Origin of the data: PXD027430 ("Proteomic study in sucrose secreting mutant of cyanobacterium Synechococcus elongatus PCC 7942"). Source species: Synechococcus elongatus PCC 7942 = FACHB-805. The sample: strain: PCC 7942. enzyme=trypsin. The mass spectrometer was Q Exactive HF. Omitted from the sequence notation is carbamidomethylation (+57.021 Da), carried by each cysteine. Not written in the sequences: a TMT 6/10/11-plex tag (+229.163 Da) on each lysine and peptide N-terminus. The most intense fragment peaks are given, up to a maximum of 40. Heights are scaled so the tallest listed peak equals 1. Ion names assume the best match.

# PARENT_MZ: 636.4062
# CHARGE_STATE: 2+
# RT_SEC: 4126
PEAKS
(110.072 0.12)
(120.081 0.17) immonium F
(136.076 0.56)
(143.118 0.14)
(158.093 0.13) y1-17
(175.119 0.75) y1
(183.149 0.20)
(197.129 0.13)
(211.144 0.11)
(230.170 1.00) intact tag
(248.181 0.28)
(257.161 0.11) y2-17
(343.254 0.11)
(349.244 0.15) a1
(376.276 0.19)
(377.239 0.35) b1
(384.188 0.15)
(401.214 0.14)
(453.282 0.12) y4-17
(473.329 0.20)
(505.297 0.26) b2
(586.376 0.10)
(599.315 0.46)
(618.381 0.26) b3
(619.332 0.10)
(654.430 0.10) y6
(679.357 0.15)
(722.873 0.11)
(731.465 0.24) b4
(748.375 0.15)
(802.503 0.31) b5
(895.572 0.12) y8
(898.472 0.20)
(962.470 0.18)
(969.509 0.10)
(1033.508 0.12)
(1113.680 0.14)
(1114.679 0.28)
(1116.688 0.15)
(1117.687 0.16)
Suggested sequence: FQILAPVVR, 0.99
Modifications: only the fixed ones
Theoretical neutral mass: 1270.7964 Da
Error: +1.1 ppm
Protein: UvrABC system protein A (uvrA, Q31PZ0)
Species: Synechococcus elongatus
Neutral mass: 1270.798 Da
Residues the ladder does not order: P6-V8
Likely also present: LM(ox)EEVDAYIPTPER/3 at m/z 636.66, with y3 401.214, y5 599.315, b3 619.332, b4 748.375, b6 962.470, b7 1033.508